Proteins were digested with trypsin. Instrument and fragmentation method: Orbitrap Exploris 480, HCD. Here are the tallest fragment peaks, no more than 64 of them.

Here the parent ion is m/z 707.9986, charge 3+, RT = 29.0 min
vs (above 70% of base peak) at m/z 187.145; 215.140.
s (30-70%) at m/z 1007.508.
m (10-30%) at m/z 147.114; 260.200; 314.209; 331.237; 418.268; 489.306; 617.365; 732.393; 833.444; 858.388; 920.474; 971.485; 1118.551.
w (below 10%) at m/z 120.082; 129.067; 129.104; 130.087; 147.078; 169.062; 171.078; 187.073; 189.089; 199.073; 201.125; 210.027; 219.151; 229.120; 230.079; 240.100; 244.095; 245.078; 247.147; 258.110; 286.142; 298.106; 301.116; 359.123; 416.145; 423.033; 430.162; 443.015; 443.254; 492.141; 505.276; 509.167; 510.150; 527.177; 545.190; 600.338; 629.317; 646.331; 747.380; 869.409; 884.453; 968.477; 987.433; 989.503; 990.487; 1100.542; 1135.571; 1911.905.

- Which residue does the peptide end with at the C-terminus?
  Lysine, i.e. K.

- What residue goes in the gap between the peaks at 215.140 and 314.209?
  The gap comes to 99.069. The residue that fits is valine (V), residue mass 99.068.

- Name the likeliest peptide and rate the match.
  TLVEGENDEQSSTDQASAIK [99%]

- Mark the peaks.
  y(1) at 147.114; y(2) at 260.200; y(3) at 331.237; y(4) at 418.268; y(5) at 489.306; y(6) at 617.365; y(7) at 732.393; y(8) at 833.444; y(9) at 920.474; y(10) at 1007.508; y(11) at 1135.571; b(2) at 215.140; b(3) at 314.209; b(4) at 443.254; b(6) at 629.317; b(8) at 858.388; b(9) at 987.433; y(1)-H2O at 129.104; y(1)-NH3 at 130.087; y(4)-NH3^2 at 201.125; y(6)-NH3 at 600.338; y(10)-H2O at 989.503; y(10)-NH3 at 990.487; a(2) at 187.145; int. EG-H2O at 169.062; int. ST-H2O at 171.078; int. EG at 187.073; int. ST at 189.089; int. VE at 229.120; int. ND at 230.079; int. EQ-H2O at 240.100; int. EN at 244.095; int. DE at 245.078; int. EQ at 258.110; int. VEG at 286.142; int. GEN at 301.116; int. END at 359.123; int. GEND at 416.145; int. EGEN at 430.162

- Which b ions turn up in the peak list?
  b2, b3, b4, b6, b8 and b9.